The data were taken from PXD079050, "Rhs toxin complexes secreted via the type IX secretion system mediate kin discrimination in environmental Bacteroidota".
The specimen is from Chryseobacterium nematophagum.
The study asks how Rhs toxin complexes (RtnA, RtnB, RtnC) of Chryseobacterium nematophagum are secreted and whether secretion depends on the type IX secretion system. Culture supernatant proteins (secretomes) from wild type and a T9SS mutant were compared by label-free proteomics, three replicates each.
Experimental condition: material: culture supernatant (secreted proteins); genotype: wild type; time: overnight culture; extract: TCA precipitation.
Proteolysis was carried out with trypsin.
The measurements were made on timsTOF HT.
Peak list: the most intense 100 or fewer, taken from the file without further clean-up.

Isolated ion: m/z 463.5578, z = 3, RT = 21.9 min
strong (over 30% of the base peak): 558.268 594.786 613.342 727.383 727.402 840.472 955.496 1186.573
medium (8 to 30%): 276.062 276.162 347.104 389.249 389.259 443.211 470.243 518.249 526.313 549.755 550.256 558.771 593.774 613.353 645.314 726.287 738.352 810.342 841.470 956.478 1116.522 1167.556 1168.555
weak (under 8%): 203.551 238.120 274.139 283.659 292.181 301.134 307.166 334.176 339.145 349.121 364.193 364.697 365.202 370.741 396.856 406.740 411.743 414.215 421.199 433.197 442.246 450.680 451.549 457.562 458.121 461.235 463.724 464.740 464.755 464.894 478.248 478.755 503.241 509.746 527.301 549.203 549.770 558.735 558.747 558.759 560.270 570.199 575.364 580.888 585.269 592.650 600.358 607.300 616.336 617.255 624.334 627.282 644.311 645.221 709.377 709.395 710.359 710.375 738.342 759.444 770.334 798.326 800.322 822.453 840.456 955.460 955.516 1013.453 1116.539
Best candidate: TTAC(cam)DINSHITR
Match confidence: 0.99
Monoisotopic mass: 1387.6514 Da
Precursor error: +0.1 ppm
Explained intensity: 50%
Source protein: T9SS C-terminal target domain-containing protein (D1632_00030, A0A3M7LGI3)
Order not fixed by the main ion series: T11-R12
Peak assignments: 276.162 = y2, 389.249 = y3, 526.313 = y4, 613.342 = y5, 727.383 = y6, 364.193 = y6²⁺, 840.472 = y7, 955.496 = y8, 478.248 = y8²⁺, 558.268 = y9²⁺, 1186.573 = y10, 593.774 = y10²⁺, 644.311 = y11²⁺, 274.139 = b3, 549.203 = b5, 709.377 = y6-H2O, 710.359 = y6-NH3, 822.453 = y7-H2O, 549.755 = y9-NH3²⁺, 585.269 = y10-NH3²⁺, 457.562 = prec-H2O³⁺, 276.062 = C(cam)D internal, 347.104 = AC(cam)D internal, 364.697 = y6²⁺ isotope, 365.202 = y6²⁺ 2nd isotope, 478.755 = y8²⁺ isotope, 550.256 = y9-NH3²⁺ isotope, 841.470 = y7 isotope